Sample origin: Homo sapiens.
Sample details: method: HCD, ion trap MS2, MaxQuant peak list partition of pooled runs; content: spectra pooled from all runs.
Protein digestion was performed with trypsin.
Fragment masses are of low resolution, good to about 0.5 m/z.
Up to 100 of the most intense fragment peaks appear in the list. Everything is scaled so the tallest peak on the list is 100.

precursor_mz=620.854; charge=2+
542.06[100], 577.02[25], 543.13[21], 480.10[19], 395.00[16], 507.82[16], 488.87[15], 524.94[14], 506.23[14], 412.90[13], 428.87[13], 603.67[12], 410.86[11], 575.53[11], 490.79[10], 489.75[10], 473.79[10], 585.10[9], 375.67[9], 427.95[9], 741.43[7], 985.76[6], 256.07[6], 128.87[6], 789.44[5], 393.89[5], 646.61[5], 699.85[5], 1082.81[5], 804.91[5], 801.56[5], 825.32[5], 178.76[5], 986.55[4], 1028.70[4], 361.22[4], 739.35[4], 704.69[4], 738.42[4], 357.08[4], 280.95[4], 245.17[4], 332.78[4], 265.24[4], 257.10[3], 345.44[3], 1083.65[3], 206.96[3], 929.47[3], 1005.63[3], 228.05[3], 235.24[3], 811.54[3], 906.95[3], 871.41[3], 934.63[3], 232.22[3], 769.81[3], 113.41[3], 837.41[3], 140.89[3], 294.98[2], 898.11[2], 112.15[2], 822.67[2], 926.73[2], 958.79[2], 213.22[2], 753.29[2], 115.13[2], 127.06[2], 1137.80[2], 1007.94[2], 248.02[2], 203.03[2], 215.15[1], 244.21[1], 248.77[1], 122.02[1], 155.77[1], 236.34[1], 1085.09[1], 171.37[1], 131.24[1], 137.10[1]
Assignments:
* 542.06 = b5+
* 543.13 = b5+ iso1
* 488.87 = y4+
* 524.94 = b5-NH3+
* 410.86 = b4-NH3+
* 585.10 = y5-NH3+
* 427.95 = b4+
* 357.08 = y3-H2O+
Peptide matches:
#1 NSILNPINSIR (0.35)
Observed mass: 1239.693 Da